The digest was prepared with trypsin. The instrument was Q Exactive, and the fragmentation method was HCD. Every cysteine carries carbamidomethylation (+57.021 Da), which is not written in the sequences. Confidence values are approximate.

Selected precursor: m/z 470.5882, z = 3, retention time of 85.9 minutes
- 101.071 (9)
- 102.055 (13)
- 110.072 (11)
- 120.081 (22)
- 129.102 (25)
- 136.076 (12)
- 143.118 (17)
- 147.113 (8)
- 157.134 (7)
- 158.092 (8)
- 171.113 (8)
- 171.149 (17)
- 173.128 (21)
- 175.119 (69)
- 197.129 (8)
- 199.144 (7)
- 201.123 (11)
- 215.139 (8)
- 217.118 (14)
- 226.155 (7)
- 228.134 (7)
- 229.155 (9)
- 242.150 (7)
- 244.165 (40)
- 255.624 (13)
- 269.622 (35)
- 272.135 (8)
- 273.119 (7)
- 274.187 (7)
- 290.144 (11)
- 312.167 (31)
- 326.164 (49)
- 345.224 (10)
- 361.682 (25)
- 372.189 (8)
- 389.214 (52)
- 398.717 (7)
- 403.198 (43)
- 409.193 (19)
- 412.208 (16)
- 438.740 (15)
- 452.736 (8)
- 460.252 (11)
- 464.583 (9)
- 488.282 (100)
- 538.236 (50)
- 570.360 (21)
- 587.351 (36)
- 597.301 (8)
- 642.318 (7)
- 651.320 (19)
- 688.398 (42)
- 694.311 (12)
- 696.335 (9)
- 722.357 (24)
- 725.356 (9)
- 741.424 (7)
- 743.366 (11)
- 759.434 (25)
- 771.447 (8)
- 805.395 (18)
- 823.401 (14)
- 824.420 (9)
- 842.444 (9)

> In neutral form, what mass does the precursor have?
That works out to 1408.743 Da: (m/z − 1.00728) × 3.

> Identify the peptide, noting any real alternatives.
DRHELATVVVDR
ID confidence: 0.99

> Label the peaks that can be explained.
102.055  imm. E
110.072  imm. H
158.092  y1-NH3
171.149  internal-VV-CO
173.128  internal-TV-CO
175.119  y1
199.144  internal-VV
201.123  internal-TV
269.622  b4++
272.135  b2
273.119  y2-NH3
290.144  y2
326.164  b5++
361.682  b6++
372.189  y3-NH3
389.214  y3
403.198  b7-H2O++
409.193  b3
412.208  b7++
452.736  b8-H2O++
464.583  precursor-H2O+++
488.282  y4
538.236  b4
587.351  y5
651.320  b5
688.398  y6
722.357  b6
741.424  y7-H2O
759.434  y7
805.395  b7-H2O
823.401  b7

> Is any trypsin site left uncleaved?
1, C-terminal to R2.

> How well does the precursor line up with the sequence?
The m/z calculates to 470.5880, so the error is +0.4 ppm.

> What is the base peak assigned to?
mz=488.282; ion=y4; description=the last 4 residues (VVDR), charge 1+